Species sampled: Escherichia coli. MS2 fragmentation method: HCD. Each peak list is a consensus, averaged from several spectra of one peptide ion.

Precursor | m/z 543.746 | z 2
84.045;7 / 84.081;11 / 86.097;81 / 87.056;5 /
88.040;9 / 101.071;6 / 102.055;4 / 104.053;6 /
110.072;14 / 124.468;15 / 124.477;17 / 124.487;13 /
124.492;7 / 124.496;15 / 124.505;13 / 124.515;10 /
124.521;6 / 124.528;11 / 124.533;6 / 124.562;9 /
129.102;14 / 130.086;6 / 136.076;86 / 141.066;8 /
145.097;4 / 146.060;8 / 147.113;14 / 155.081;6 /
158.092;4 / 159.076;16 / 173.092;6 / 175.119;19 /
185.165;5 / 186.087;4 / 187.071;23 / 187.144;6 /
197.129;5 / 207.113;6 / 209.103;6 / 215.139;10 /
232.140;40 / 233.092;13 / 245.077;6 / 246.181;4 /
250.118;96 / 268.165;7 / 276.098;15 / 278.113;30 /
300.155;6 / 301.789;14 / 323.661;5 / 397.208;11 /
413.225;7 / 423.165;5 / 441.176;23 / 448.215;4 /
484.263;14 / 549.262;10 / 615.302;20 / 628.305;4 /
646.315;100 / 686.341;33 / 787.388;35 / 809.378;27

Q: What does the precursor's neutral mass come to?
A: From (m/z − 1.00728) × 2 we get 1085.477 Da.

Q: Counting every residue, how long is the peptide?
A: Peptide length = 9 residues.

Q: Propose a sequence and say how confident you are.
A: NYYPTTDGR
ID confidence: 99%
Close rivals: none in contention

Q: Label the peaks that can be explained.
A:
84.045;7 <?> / 84.081;11 <?> / 86.097;81 <?> / 87.056;5 <a1> /
88.040;9 <immonium D> / 101.071;6 <?> / 102.055;4 <?> / 104.053;6 <?> /
110.072;14 <?> / 124.468;15 <?> / 124.477;17 <?> / 124.487;13 <?> /
124.492;7 <?> / 124.496;15 <?> / 124.505;13 <?> / 124.515;10 <?> /
124.521;6 <?> / 124.528;11 <?> / 124.533;6 <?> / 124.562;9 <?> /
129.102;14 <?> / 130.086;6 <?> / 136.076;86 <immonium Y> / 141.066;8 <?> /
145.097;4 <?> / 146.060;8 <?> / 147.113;14 <?> / 155.081;6 <?> /
158.092;4 <y1-NH3> / 159.076;16 <?> / 173.092;6 <?> / 175.119;19 <y1> /
185.165;5 <?> / 186.087;4 <?> / 187.071;23 <?> / 187.144;6 <?> /
197.129;5 <?> / 207.113;6 <?> / 209.103;6 <?> / 215.139;10 <?> /
232.140;40 <y2> / 233.092;13 <?> / 245.077;6 <?> / 246.181;4 <?> /
250.118;96 <a2> / 268.165;7 <?> / 276.098;15 <?> / 278.113;30 <b2> /
300.155;6 <internal PTT> / 301.789;14 <?> / 323.661;5 <y6^2> / 397.208;11 <?> /
413.225;7 <?> / 423.165;5 <b3-H2O> / 441.176;23 <b3> / 448.215;4 <y4> /
484.263;14 <?> / 549.262;10 <y5> / 615.302;20 <?> / 628.305;4 <y6-H2O> /
646.315;100 <y6> / 686.341;33 <?> / 787.388;35 <?> / 809.378;27 <y7>

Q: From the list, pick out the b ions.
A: b2 and b3.

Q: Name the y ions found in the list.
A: y1, y2, y4, y5, y6 and y7.